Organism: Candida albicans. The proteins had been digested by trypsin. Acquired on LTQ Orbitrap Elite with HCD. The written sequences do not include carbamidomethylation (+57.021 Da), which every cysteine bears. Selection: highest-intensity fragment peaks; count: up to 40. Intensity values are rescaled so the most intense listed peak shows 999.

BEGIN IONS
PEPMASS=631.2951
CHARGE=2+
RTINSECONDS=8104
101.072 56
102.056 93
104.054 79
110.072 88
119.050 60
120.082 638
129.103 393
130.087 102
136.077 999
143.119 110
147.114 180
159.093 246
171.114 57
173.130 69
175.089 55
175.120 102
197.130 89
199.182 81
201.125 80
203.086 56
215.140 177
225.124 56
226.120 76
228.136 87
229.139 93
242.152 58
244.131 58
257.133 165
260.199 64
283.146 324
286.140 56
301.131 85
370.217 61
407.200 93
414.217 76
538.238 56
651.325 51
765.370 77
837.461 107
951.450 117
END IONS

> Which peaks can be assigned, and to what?
147.114 y1+, 407.200 y3+, 538.238 y4+, 651.325 y5+, 765.370 y6+, 951.450 y7+, 129.103 y1-H2O+, 130.087 y1-NH3+, 283.146 a2+, 228.136 NL internal, 301.131 WN internal, 414.217 WNL internal, 102.056 imm E, 104.054 imm M, 120.082 imm F, 136.077 imm Y, 159.093 imm W

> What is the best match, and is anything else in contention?
YFWNLMMEK, near certain, 99%

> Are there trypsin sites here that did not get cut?
None.

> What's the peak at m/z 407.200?
m/z 407.200 is due to y3+, that is, the last 3 residues (MEK), charge 1+.